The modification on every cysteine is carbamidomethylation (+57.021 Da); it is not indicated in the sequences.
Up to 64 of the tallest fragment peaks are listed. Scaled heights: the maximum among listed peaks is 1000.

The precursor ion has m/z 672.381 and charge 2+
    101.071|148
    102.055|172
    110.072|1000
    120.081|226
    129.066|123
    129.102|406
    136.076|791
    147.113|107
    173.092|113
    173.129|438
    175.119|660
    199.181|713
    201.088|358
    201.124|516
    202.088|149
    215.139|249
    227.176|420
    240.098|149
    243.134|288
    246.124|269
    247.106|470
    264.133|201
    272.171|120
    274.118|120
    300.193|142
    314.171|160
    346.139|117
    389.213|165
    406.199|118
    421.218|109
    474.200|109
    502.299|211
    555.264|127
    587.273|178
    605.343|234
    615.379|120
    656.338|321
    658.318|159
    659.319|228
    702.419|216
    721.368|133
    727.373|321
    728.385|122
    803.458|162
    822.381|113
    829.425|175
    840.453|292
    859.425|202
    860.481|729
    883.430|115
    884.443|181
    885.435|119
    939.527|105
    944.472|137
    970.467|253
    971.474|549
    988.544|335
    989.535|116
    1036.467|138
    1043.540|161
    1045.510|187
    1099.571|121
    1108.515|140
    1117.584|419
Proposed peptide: LLEQGTSLIVDR (confidence 99%)
Mods: none
Chemical formula: C58H102N16O20
Calculated monoisotopic mass: 1342.7456 Da
Intensity explained: 28%
Cleavages seen: 9 of 11
Protein match: Thymidylate kinase (DPMN_135115, A0A9D4G173)
Location: 120-131
Stretches of unproven order: V10-D11
Explained peaks:
    101.071|148 imm. Q
    102.055|172 imm. E
    110.072|1000 ?
    120.081|226 ?
    129.066|123 ?
    129.102|406 ?
    136.076|791 ?
    147.113|107 ?
    173.092|113 ?
    173.129|438 ?
    175.119|660 y1
    199.181|713 a2
    201.088|358 ?
    201.124|516 ?
    202.088|149 ?
    215.139|249 ?
    227.176|420 b2
    240.098|149 ?
    243.134|288 ?
    246.124|269 ?
    247.106|470 ?
    264.133|201 ?
    272.171|120 ?
    274.118|120 ?
    300.193|142 ?
    314.171|160 ?
    346.139|117 ?
    389.213|165 y3
    406.199|118 ?
    421.218|109 ?
    474.200|109 ?
    502.299|211 y4
    555.264|127 ?
    587.273|178 ?
    605.343|234 ?
    615.379|120 y5
    656.338|321 ?
    658.318|159 ?
    659.319|228 ?
    702.419|216 y6
    721.368|133 ?
    727.373|321 ?
    728.385|122 ?
    803.458|162 y7
    822.381|113 ?
    829.425|175 ?
    840.453|292 ?
    859.425|202 ?
    860.481|729 y8
    883.430|115 ?
    884.443|181 ?
    885.435|119 ?
    939.527|105 ?
    944.472|137 ?
    970.467|253 ?
    971.474|549 ?
    988.544|335 y9
    989.535|116 ?
    1036.467|138 ?
    1043.540|161 ?
    1045.510|187 ?
    1099.571|121 y10-H2O
    1108.515|140 ?
    1117.584|419 y10

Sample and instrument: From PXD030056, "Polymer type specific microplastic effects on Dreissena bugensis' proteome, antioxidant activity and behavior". The sample under study is from Dreissena rostriformis bugensis. Conditions of this sample: material: digestive gland. Peptides were generated by digestion with trypsin. The measurements were made on Q Exactive HF-X.